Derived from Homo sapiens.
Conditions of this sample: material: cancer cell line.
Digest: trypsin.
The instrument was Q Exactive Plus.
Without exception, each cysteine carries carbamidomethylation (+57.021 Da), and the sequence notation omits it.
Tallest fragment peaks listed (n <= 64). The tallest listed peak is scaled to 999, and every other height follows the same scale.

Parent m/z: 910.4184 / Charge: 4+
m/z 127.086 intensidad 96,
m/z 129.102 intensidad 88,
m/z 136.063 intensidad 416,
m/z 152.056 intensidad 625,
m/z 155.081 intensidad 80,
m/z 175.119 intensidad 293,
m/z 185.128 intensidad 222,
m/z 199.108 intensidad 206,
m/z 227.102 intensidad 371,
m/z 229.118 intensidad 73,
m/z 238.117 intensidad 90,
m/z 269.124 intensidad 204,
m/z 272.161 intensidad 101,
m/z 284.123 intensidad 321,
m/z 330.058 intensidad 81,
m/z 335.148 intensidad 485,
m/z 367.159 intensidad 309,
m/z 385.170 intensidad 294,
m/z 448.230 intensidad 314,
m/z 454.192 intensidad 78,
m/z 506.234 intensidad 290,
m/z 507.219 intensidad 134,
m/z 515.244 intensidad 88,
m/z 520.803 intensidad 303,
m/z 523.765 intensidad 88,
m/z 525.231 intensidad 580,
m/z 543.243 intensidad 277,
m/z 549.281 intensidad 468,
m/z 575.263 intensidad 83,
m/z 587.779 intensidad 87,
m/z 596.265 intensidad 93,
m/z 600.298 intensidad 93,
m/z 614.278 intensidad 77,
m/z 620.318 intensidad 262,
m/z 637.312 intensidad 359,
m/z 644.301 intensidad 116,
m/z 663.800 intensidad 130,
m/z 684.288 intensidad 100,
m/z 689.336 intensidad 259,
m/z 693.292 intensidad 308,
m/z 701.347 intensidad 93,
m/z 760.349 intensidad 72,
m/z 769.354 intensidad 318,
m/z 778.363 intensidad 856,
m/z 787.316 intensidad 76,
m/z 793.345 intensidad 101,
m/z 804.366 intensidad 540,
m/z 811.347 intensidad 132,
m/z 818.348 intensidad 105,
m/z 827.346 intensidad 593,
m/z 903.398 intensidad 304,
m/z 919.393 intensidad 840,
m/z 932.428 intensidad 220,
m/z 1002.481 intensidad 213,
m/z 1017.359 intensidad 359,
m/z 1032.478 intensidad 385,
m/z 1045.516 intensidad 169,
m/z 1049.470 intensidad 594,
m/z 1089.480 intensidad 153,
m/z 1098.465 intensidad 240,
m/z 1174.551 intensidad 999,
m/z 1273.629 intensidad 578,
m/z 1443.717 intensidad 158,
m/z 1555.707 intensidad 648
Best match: LASPSGSTSSGLEVVAPEGTSAPGGGPGTLDDS(+79.97)ATICR, probability 99%
Chemical formula: C146H241N42O62PS
Calculated mass: 3637.6455 Da
Intensity explained: 67%
Bonds covered: 17 of 37
Protein match: Transcription intermediary factor 1-beta (TRIM28, Q13263)
Residues: 592-629
Observed mass: 3637.644 Da
Assigned peaks:
1174.55,b13
778.36,y16-98(2+)
919.39,y8-98
1555.71,y16-98
1049.47,y22-98(2+)
827.35,y16(2+)
1273.63,b14
804.37,y7-98
335.15,y2
549.28,y4
1032.48,y9-98
227.10,int. PE
284.12,int. PEG
448.23,y3
693.29,y12(2+)
385.17,int. PEGT
175.12,y1
543.24,int. PEGTSA
620.32,y5
689.34,y6-98
1098.47,y22(2+)
185.13,b2
932.43,b11
199.11,int. PE-28
269.12,int. PGGG
1045.52,b12
644.30,y12-98(2+)
818.35,y16-18(2+)
272.16,b3
684.29,y12-18(2+)
127.09,int. PG-28
600.30,b7
701.35,b8
155.08,int. PG
787.32,y6
229.12,int. EV